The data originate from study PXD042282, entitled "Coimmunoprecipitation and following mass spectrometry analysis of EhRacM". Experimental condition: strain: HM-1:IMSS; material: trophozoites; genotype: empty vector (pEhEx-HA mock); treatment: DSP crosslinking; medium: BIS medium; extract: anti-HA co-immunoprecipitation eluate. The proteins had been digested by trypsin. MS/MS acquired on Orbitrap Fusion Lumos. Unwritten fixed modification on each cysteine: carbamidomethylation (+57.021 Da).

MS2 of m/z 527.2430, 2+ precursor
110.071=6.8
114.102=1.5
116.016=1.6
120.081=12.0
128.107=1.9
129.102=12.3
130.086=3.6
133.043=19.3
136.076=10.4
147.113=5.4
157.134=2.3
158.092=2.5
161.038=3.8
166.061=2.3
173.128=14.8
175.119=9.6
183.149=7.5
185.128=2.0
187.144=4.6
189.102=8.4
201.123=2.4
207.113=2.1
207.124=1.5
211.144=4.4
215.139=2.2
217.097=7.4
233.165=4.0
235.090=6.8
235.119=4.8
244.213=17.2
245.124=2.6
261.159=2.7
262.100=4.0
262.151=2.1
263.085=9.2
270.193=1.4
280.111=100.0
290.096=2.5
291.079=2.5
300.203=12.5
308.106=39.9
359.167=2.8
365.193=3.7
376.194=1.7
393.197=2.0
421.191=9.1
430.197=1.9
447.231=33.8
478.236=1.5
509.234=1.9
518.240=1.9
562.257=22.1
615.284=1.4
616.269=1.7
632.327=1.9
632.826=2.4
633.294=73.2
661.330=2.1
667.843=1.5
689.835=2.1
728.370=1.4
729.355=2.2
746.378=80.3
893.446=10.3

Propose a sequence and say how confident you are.
CFIADANSR
Match probability: 0.99
Other possibilities: none in contention

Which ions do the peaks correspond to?
y1 (175.119), y2 (262.151), y3 (376.194), y4 (447.231), y5 (562.257), y6 (633.294), y7 (746.378), y8 (893.446), b2 (308.106), b3 (421.191), y1-17 (158.092), y2-17 (245.124), y3-17 (359.167), y6-18 (615.284), y6-17 (616.269), y7-18 (728.370), y7-17 (729.355), b2-18 (290.096), a1 (133.043), a2 (280.111), a3 (393.197), p-18^2 (518.240), internal IA-28 (157.134), internal IA (185.128), internal FI-28 (233.165), internal FI (261.159), Imm-F (120.081)

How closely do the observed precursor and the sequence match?
+0.5 ppm, based on a calculated m/z of 527.2427.

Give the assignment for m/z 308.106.
The ion at m/z 308.106 is b2, corresponding to the first 2 residues (CF), charge 1+.

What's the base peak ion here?
The ion at m/z 280.111 is a2, corresponding to the first 2 residues (CF), charge 1+, minus CO.